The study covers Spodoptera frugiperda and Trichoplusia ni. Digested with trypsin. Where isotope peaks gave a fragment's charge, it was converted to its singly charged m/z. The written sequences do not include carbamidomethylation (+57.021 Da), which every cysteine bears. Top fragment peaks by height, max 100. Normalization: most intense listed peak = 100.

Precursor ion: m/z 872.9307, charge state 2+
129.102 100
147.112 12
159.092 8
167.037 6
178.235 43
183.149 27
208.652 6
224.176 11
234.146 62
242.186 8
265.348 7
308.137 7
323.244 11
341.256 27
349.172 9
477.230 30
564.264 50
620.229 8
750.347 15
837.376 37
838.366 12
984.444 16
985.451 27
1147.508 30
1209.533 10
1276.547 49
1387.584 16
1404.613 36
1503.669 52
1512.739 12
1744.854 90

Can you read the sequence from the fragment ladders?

The precursor ion (m/z 872.9307, charge 2+) has a neutral mass of 1743.847 Da.

y series read C-terminus first; origin at water plus a proton (19.018):
y1 147.112: +128.094 = K
y2 234.146: +87.034 = S
y3 349.172: +115.026 = D
y? 477.230: +128.058 = a gap that may be Q, or A + G (this step gives no order)
y? 564.264: +87.034 = S
y? 750.347: +186.083 = W
y? 837.376: +87.029 = S
y? 984.444: +147.068 = F
y? 1147.508: +163.064 = Y
y? 1276.547: +129.039 = E
y? 1404.613: +128.066 = Q
y? 1503.669: +99.056 = V
Gap from the last y ion to MH+: 241.19 = a gap that may be K + L/I (this step gives no order)

With a proton (1.007) as the starting point, the b ladder from the N-terminus reads:
b2 242.186: +241.179 = a gap that may be K + L/I (this step gives no order)
b3 341.256: +99.070 = V

Partial sequence: {241.179}VQEYFSWS{128.058}DSK.

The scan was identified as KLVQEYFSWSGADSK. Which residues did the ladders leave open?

Gap 241.179 -> KL (241.179)
Gap 128.058 -> GA (128.059)
Peptide mass: 1743.847 Da (calculated).

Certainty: 99%
Fragment ions:
147.112  y(1)
234.146  y(2)
349.172  y(3)
477.230  y(5)
564.264  y(6)
750.347  y(7)
837.376  y(8)
984.444  y(9)
1147.508  y(10)
1276.547  y(11)
1404.613  y(12)
1503.669  y(13)
242.186  b(2)
341.256  b(3)
129.102  y(1)-H2O
1387.584  y(12)-NH3
224.176  b(2)-H2O
323.244  b(3)-H2O
1744.854  prec
159.092  W immonium